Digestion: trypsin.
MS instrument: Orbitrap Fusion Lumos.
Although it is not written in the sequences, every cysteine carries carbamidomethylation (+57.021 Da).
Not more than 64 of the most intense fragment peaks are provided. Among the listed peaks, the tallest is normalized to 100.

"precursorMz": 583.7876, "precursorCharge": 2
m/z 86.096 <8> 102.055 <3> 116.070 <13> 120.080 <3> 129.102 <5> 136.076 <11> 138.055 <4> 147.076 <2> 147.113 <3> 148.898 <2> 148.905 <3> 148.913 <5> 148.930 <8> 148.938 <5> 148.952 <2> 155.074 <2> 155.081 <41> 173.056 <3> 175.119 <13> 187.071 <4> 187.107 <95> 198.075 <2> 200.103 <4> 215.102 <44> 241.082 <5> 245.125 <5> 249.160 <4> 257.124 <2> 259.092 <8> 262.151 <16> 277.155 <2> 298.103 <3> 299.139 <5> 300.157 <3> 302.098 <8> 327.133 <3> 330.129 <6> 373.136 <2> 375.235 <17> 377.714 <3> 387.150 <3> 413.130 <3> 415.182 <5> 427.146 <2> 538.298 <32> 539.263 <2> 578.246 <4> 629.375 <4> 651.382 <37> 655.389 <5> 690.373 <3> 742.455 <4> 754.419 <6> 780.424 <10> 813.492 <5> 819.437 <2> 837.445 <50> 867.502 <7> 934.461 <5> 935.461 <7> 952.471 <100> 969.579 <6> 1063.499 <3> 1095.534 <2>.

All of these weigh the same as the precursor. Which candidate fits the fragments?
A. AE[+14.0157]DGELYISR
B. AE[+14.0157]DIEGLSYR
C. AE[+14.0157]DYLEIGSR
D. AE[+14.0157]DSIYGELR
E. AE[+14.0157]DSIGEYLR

AE[+14.0157]DGELYISR, option A.

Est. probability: 0.90
What each peak is: imm. L/I at 86.096, imm. E at 102.055, imm. Y at 136.076, internal-DG at 173.056, y1 at 175.119, internal-GE at 187.071, a2 at 187.107, b2 at 215.102, internal-E[+14.0157]D-H2O at 241.082, y2-NH3 at 245.125, internal-LY-CO at 249.160, internal-E[+14.0157]D at 259.092, y2 at 262.151, internal-LY at 277.155, internal-GEL at 300.157, internal-DGE at 302.098, b3 at 330.129, y3 at 375.235, b4 at 387.150, internal-DGEL at 415.182, y4 at 538.298, y9-H2O++ at 539.263, y5 at 651.382, y6 at 780.424, y7-H2O at 819.437, y7 at 837.445, y8-H2O at 934.461, y8 at 952.471, y9 at 1095.534